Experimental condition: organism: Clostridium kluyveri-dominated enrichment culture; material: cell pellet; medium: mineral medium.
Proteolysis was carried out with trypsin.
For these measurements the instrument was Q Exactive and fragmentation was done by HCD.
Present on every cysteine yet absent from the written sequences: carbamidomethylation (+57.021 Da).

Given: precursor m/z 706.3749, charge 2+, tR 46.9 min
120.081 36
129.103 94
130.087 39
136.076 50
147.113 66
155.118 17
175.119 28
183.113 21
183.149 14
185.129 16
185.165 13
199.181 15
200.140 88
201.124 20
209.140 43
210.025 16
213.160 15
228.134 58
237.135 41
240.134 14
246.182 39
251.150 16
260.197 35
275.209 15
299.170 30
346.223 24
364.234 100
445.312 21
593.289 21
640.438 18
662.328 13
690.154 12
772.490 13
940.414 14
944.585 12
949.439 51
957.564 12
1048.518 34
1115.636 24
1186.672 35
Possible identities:
#1 LLHVSEASVDDVK - very high
Modified residues: none | Monoisotopic mass: 1410.7355 Da | Mass error: -0.2 ppm | Share of listed intensity explained: 40% | Bond coverage: 6 of 12 | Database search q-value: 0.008 | Precursor neutral mass: 1410.735 Da
Fragment assignments: 364.234 b3+, 129.103 y1-H2O+, 147.113 y1+, 949.439 y9+, 130.087 y1-NH3+, 246.182 y2+, 1048.518 y10+, 346.223 b3-H2O+, 593.289 y11++, 199.181 a2+, 662.328 y6+